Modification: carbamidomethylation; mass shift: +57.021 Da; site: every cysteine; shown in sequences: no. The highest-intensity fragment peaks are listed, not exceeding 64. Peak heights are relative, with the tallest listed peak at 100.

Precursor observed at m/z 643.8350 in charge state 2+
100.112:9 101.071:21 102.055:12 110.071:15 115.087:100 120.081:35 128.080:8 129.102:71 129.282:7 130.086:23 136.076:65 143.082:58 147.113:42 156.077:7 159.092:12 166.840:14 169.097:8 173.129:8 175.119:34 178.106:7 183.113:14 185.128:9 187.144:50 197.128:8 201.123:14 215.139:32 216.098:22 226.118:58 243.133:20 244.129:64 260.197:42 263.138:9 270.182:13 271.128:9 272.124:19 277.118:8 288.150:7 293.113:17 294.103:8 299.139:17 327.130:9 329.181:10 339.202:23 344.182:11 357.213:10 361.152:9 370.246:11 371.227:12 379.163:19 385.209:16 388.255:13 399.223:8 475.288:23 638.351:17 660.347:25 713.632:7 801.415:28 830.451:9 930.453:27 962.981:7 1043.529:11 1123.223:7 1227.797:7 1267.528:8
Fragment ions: 147.113 (y_1); 260.197 (y_2); 388.255 (y_3); 475.288 (y_4); 638.351 (y_5); 801.415 (y_6); 930.453 (y_7); 143.082 (b_1); 244.129 (b_2); 357.213 (b_3); 129.102 (y_1-H2O); 130.086 (y_1-NH3); 370.246 (y_3-H2O); 371.227 (y_3-NH3); 226.118 (b_2-H2O); 339.202 (b_3-H2O); 115.087 (a_1); 187.144 (internal TI-CO); 197.128 (internal TI-H2O); 215.139 (internal TI); 216.098 (internal SQ); 243.133 (internal IE); 293.113 (internal EY); 329.181 (internal SQL); 344.182 (internal TIE); 361.152 (internal YSQ-H2O); 379.163 (internal YSQ); 101.071 (immonium Q); 102.055 (immonium E); 136.076 (immonium Y)
Best candidate: (carb)-VTIEYYSQLK
Probability: 99%
Modified residues: carbamylation on the N-terminus; Chemical formula: C59H91N13O19; Calculated monoisotopic mass: 1285.6554 Da; Matched intensity: 69%; Bond coverage: 9 of 9; Source protein: 4-trimethylaminobutyraldehyde dehydrogenase (ALDH9A1, P49189); Species: Homo sapiens; Precursor neutral mass: 1285.655 Da; Residues the ladder does not order: none

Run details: Origin (species): Homo sapiens. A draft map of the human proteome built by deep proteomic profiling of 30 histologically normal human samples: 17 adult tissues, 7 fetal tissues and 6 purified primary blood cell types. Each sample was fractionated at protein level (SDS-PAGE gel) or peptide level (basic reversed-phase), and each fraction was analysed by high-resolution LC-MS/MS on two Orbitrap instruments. Recorded for this sample: clinical group: histologically normal; time: adult; material: CD4+ T cells; extract: basic reversed-phase peptide fractionation; method: basic reversed-phase fractionation, LTQ Orbitrap Velos; fraction: 09. Enzymatic digestion was performed using trypsin. Tandem mass spectra were obtained by HCD.